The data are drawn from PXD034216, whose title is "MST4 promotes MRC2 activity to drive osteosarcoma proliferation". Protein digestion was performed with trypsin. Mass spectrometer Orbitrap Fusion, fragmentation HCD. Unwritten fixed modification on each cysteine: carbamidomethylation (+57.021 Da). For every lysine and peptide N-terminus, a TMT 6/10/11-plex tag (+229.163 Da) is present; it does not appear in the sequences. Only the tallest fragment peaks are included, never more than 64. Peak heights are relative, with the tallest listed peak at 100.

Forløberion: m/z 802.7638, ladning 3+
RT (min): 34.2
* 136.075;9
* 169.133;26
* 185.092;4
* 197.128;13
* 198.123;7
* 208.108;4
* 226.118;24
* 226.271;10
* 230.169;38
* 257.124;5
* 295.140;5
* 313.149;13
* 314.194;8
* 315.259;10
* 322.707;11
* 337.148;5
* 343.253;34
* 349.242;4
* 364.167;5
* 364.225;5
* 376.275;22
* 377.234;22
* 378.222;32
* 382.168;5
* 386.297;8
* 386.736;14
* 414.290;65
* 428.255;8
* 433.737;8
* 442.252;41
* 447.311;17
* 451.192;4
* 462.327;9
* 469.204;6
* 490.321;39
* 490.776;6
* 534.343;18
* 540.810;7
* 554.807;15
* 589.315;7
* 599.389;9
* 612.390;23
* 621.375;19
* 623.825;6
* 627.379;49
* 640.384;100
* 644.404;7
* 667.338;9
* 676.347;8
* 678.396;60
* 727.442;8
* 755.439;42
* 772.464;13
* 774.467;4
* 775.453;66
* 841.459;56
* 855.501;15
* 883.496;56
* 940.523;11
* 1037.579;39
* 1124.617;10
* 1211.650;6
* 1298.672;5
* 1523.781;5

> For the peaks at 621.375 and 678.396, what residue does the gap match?
Observed 57.021, residue mass 57.021, matched to glycine (G).

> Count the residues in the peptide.
18 residues in total.

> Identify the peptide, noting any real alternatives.
  FIHQQPQSSSPVYGSSAK (secure)

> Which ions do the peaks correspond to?
678.396 y5 | 841.459 y6 | 883.496 b5 | 627.379 b3 | 755.439 b4 | 442.252 b5^2 | 1037.579 y8 | 490.321 b2 | 230.169 intact tag | 378.222 b4^2 | 169.133 int(PV-28) | 226.118 int(QP) | 376.275 y1 | 377.234 b1 | 621.375 y4 | 534.343 y3 | 447.311 y2 | 855.501 a5 | 554.807 b7^2 | 313.149 int(PQS) | 197.128 int(PV) | 940.523 y7 | 1124.617 y9 | 136.075 imm. Y | 599.389 a3 | 462.327 a2 | 676.347 b10-18^2 | 727.442 a4 | 433.737 b5-17^2 | 314.194 b3^2 | 589.315 b8-18^2 | 198.123 int(QP-28) | 490.776 b6^2 | 1211.650 y10 | 257.124 int(QQ) | 295.140 int(PQS-18) | 1523.781 y13 | 1298.672 y11 | 349.242 a1 | 185.092 int(SP)

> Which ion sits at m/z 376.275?
m/z 376.275 corresponds to y1, i.e. the last residue (K), charge 1+.

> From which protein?
Paxillin (PXN, P49023), residues 76 to 93.

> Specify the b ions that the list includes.
b1, b2, b3, b4, b5, b6 and b7.

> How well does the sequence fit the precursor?
The computed m/z is 802.7654; the error is therefore -2.0 ppm.